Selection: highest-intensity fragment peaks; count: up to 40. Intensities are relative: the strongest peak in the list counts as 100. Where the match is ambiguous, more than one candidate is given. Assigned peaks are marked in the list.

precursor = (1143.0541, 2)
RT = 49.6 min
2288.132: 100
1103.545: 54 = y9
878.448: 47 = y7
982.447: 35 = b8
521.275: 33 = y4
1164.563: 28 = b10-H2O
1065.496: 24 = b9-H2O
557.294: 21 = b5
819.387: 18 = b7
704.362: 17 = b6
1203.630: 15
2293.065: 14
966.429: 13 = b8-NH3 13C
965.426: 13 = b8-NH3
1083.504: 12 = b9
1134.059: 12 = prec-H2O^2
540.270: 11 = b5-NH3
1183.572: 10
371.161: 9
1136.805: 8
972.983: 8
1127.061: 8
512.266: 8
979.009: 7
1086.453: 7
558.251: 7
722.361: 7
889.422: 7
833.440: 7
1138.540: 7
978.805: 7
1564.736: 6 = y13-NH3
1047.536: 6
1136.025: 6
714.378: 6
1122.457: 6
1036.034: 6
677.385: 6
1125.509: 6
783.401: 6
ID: TDNLLFDYTVPQPPYPYNK (probable)
Modifications: none
Elemental formula: C108H153N23O32
Monoisotopic mass: 2284.1052 Da
Intensity explained: 55%
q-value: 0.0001
Residues the ladder does not order: T1-L5, P11-Q12, P13-Y15, P16-K19

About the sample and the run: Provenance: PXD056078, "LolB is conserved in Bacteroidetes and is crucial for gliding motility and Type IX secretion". Sample source (organism): Flavobacterium johnsoniae. Digestion of the proteins employed trypsin. Measurements were performed with timsTOF Pro as the instrument.